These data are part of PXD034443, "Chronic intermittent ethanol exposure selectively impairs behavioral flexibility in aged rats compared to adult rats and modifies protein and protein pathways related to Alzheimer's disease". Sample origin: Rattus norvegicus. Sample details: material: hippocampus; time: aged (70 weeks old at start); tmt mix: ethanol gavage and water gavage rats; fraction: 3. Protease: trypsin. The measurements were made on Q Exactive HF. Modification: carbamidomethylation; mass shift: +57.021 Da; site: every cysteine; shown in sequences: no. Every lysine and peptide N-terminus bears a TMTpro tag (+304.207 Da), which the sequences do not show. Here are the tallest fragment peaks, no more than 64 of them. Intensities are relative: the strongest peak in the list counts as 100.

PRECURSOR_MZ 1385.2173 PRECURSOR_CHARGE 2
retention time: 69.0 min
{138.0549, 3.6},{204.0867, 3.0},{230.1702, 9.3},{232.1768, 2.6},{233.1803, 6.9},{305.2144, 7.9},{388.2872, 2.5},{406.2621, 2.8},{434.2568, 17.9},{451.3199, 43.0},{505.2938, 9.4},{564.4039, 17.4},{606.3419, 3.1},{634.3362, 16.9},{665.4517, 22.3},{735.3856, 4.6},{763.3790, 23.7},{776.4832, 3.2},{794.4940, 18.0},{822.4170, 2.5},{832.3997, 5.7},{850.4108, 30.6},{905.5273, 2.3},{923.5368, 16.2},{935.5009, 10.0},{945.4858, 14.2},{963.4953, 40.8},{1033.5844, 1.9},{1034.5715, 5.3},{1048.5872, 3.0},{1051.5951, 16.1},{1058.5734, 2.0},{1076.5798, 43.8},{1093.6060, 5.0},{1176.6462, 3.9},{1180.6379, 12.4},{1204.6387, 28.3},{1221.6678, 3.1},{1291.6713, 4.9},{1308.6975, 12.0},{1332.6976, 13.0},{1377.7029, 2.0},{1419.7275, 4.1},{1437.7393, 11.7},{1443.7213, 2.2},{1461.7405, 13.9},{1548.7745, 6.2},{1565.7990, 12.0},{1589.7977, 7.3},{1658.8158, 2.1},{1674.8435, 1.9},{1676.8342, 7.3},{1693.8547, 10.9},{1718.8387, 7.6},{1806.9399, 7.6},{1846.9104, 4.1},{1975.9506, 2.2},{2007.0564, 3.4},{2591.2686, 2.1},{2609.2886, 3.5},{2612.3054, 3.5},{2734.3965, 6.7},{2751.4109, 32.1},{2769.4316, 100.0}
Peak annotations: y1 +K 451.3199 | y2 +L 564.4039 | y3 +T 665.4517 | y4 +E 794.4940 | y5 +E 923.5368 | y6 +Q 1051.5951 | y7 +E 1180.6379 | y8 +Q 1308.6975 | y9 +E 1437.7393 | y10 +Q 1565.7990 | y11 +Q 1693.8547 | y12 +L 1806.9399 | y14 +SL 2007.0564 | b1 +E 434.2568 | b2 +A 505.2938 | b3 +E 634.3362 | b4 +E 763.3790 | b5 +S 850.4108 | b6 +L 963.4953 | b7 +L 1076.5798 | b8 +Q 1204.6387 | b9 +Q 1332.6976 | b10 +E 1461.7405 | b11 +Q 1589.7977 | b12 +E 1718.8387 | b13 +Q 1846.9104 | b14 +E 1975.9506 | y4-H2O 776.4832 | y5-H2O 905.5273 | y6-H2O 1033.5844 | y6-NH3 1034.5715 | y8-NH3 1291.6713 | y9-H2O 1419.7275 | y10-NH3 1548.7745 | y11-NH3 1676.8342 | b5-H2O 832.3997 | b6-H2O 945.4858 | b7-H2O 1058.5734 | b10-H2O 1443.7213 | a1 406.2621 | a3 606.3419 | a4 735.3856 | a5 822.4170 | a6 935.5009 | a7 1048.5872 | a8 1176.6462 | precursor 2769.4316 | intact tag 305.2144
Peptide candidates:
- EAEESLLQQEQEQEETLK (0.99)
PTMs: only the fixed ones; Error: -0.5 ppm; Matched intensity: 88%; Cleavages seen: 17 of 17; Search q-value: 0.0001; Protein match: GRIP1-associated protein 1 (Gripap1, Q9JHZ4); Protein positions: 527-544; Protein's organism: Rattus norvegicus; Measured neutral mass: 2768.420 Da; Residues whose order the peaks leave open: none